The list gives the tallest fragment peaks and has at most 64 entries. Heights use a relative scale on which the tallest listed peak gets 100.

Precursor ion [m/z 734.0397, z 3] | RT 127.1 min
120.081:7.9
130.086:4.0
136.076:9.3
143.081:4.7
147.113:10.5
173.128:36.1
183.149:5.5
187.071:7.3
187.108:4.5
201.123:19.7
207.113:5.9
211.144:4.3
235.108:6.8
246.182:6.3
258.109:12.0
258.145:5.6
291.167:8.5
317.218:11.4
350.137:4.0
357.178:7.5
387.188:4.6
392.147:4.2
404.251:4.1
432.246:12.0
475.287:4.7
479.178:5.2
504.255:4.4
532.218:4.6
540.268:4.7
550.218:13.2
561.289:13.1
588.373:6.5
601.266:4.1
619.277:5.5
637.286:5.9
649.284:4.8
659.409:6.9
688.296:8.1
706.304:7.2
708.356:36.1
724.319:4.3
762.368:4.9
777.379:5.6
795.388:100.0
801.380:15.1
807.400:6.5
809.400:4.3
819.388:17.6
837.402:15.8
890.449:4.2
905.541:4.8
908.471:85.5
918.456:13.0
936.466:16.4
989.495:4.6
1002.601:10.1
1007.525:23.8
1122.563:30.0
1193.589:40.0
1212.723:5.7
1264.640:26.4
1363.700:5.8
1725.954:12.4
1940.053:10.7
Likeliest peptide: SLGEYSSLVAADVLSFEDAVK [secure]
Formula: C98H154N22O35; Calculated monoisotopic mass: 2199.0947 Da; Intensity explained: 72%; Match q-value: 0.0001; Observed mass: 2199.097 Da; Termini: one end was not made by the enzyme; Residues whose order the peaks leave open: S1-L2, Y5-S6, D12-V13
Fragment assignments:
mz,ion
120.081,imm. F
130.086,y1-NH3
136.076,imm. Y
143.081,internal AA
147.113,y1
173.128,a2
187.071,internal GE
201.123,b2
207.113,internal SF-CO
235.108,internal SF
246.182,y2
258.109,internal AAD
258.145,b3
317.218,y3
350.137,internal GEY
357.178,internal VAAD
387.188,b4
392.147,internal FED
432.246,y4
479.178,internal SFED
561.289,y5
619.277,b6-H2O
637.286,b6
706.304,b7-H2O
708.356,y6
724.319,b7
777.379,y7-H2O
795.388,y7
809.400,a8
819.388,b8-H2O
837.402,b8
908.471,y8
918.456,b9-H2O
936.466,b9
989.495,b10-H2O
1122.563,y10
1264.640,y12
1363.700,y13

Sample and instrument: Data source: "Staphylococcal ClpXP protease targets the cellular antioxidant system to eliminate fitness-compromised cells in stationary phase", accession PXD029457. The sample originates from Staphylococcus aureus. For digestion, trypsin was used. MS used: Orbitrap Fusion Lumos.